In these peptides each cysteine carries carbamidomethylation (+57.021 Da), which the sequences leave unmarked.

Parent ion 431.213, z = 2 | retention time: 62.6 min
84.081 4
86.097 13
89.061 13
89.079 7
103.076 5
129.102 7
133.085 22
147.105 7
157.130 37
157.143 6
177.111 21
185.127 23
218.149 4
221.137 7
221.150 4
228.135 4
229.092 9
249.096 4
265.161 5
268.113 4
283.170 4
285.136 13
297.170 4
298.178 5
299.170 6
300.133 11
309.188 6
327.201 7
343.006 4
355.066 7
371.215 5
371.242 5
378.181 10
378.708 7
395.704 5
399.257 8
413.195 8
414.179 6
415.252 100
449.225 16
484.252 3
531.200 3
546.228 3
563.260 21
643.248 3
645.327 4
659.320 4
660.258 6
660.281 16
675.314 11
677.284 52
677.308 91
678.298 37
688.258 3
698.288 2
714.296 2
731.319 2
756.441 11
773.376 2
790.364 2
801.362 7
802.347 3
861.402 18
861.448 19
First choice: AINNACAK
Estimated confidence: high
Could also be: none found
Chemical formula: C34H60N12O12S; Calculated mass: 860.4174 Da; Share of listed intensity explained: 31%; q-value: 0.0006; Species: Helicobacter pylori; Observed mass: 860.411 Da
Interpreted peaks: imm. K-NH3 (84.08), imm. L/I (86.10), y1-H2O (129.10), b2 (185.13), y2 (218.15), b3 (299.17), int. NNA (300.13), y3 (378.18), y7 2+ (395.70), y4 (449.23), b5 (484.25), y5-NH3 (546.23), y5 (563.26), y6-NH3 (660.28), y6 (677.31), b7-NH3 (698.29), y7-NH3 (773.38)

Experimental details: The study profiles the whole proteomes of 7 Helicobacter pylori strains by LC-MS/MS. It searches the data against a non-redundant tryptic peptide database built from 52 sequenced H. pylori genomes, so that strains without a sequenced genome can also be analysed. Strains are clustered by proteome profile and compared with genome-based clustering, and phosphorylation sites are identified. The protein sample was treated with trypsin for digestion.